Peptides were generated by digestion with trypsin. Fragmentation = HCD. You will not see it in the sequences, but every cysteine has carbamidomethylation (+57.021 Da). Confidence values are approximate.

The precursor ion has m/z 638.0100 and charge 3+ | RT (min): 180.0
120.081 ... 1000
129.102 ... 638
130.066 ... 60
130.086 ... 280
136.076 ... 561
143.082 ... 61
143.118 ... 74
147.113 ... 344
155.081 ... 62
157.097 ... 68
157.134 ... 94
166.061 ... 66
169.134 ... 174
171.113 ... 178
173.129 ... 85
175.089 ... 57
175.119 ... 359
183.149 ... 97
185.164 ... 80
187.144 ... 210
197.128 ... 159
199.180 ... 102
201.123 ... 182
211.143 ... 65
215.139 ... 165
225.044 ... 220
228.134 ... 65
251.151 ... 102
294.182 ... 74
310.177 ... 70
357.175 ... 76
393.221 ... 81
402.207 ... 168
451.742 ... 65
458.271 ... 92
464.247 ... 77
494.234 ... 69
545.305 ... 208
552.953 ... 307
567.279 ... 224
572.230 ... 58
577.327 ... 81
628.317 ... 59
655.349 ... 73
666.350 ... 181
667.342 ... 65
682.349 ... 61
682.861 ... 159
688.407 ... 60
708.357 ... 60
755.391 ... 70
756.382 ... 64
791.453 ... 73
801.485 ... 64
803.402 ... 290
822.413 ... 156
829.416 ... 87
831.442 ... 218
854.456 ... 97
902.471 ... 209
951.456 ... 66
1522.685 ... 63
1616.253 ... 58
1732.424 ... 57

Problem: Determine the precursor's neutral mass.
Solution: Applying (m/z − 1.00728) × 3 yields 1911.008 Da.

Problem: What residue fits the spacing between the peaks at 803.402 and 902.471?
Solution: That is a gap of 99.069, so it matches valine (V) (residue mass 99.068).

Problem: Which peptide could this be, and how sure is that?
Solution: [Carbamyl]-VIHGVINSFVHVEQYK
P(correct): 0.90

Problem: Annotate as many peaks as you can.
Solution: 120.081 = imm. F | 129.102 = y1-H2O | 136.076 = imm. Y | 147.113 = y1 | 552.953 = y14^3 | 803.402 = y6 | 130.086 = y1-NH3 | 567.279 = y4 | 902.471 = y7 | 666.350 = y5 | 402.207 = y6^2 | 393.221 = b3 | 357.175 = VEQ internal | 310.177 = y2 | 494.234 = HVEQ internal | 451.742 = y7^2 | 682.349 = y11^2 | 143.082 = b1